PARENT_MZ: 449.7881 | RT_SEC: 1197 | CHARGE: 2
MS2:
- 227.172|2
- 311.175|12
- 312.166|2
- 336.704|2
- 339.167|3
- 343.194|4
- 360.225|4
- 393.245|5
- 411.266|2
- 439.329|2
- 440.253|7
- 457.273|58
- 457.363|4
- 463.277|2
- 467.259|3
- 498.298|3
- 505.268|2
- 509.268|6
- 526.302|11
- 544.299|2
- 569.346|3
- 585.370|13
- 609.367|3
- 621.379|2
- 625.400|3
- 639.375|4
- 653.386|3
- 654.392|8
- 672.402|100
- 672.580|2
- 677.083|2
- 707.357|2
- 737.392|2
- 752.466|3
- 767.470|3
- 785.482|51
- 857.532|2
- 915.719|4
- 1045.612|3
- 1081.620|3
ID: LLSKPNVK
Match confidence: 99%
Elemental formula: C41H75N11O11
Cleavages seen: 7 of 7
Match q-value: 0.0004
Neutral mass: 897.562 Da
Assigned peaks: 360.225 [y_3] | 457.273 [y_4] | 585.370 [y_5] | 672.402 [y_6] | 336.704 [y_6++] | 785.482 [y_7] | 393.245 [y_7++] | 227.172 [b_2] | 653.386 [b_6] | 752.466 [b_7] | 343.194 [y_3-NH3] | 440.253 [y_4-NH3] | 654.392 [y_6-H2O] | 767.470 [y_7-H2O] | 625.400 [a_6]

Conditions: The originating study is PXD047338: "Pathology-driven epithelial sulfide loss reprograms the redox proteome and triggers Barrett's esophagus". The sample was taken from Homo sapiens. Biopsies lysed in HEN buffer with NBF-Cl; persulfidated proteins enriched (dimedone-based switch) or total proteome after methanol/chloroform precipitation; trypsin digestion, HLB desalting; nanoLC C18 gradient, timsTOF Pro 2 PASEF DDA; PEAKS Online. Conditions of this sample: material: esophageal biopsy. The digestion used trypsin. Instrument = timsTOF Pro 2.